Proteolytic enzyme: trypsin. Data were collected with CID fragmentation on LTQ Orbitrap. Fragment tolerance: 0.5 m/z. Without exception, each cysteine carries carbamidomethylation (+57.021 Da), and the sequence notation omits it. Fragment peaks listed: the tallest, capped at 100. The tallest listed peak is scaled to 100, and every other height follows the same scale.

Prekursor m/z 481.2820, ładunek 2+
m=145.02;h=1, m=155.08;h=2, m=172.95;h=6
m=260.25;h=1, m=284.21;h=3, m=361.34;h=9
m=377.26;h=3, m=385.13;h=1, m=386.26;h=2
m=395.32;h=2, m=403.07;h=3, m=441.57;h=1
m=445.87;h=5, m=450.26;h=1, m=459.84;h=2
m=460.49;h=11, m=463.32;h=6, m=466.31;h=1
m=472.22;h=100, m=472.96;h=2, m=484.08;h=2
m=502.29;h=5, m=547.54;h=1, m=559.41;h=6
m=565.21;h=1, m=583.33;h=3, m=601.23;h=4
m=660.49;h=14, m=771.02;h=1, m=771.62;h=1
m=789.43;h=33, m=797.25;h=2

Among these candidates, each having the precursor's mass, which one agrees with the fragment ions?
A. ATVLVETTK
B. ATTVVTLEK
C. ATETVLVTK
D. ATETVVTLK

(D)
Compare the matched b and y ions: 6 for A, 5 for B, 9 for C and 12 for D.

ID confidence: 99%
Explained peaks: y3 361.34, y4 460.49, y5 559.41, y6 660.49, y7 789.43, y7^2 395.32, y8^2 445.87, b2 172.95, b4 403.07, b5 502.29, b6 601.23, b3-H2O 284.21, b6-H2O 583.33, b8-H2O 797.25, precursor-H2O^2 472.22